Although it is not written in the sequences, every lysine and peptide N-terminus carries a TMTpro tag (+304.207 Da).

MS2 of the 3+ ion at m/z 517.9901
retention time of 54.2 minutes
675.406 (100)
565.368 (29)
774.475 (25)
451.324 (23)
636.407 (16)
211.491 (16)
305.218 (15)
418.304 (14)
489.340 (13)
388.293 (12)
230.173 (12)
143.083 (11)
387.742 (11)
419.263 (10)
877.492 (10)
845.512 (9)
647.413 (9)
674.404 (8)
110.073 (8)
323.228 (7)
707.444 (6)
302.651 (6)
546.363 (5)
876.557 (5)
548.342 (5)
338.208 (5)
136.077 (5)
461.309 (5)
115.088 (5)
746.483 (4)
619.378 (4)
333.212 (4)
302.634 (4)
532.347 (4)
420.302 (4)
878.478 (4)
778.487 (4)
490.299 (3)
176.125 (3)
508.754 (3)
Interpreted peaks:
| m/z | ion |
|---|---|
| 675.41 | b4 |
| 565.37 | y2 |
| 774.48 | b5 |
| 451.32 | y1 |
| 636.41 | y3 |
| 305.22 | whole tag |
| 418.30 | b1 |
| 489.34 | b2 |
| 143.08 | AA internal |
| 845.51 | b6 |
| 647.41 | a4 |
| 707.44 | y4 |
| 546.36 | b3 |
| 548.34 | y2-NH3 |
| 115.09 | AA-CO internal |
| 746.48 | a5 |
| 619.38 | y3-NH3 |
| 778.49 | y5 |
Peptide: IAGQ(+0.98)VAAANK [firm]
Elemental formula: C56[13C]14H120N14[15N]4O20; Theoretical neutral mass: 1550.9277 Da; Precursor mass error: +13.3 ppm; Matched intensity: 67%; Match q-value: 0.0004; Taxon: Mus musculus; Measured neutral mass: 1550.948 Da; Stretches of unproven order: none

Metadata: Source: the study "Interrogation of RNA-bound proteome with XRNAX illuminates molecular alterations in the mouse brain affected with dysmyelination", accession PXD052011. Origin (species): Mus musculus. The sample: material: whole brain. Proteolytic enzyme: trypsin. Recorded with HCD fragmentation (instrument: Q Exactive HF-X).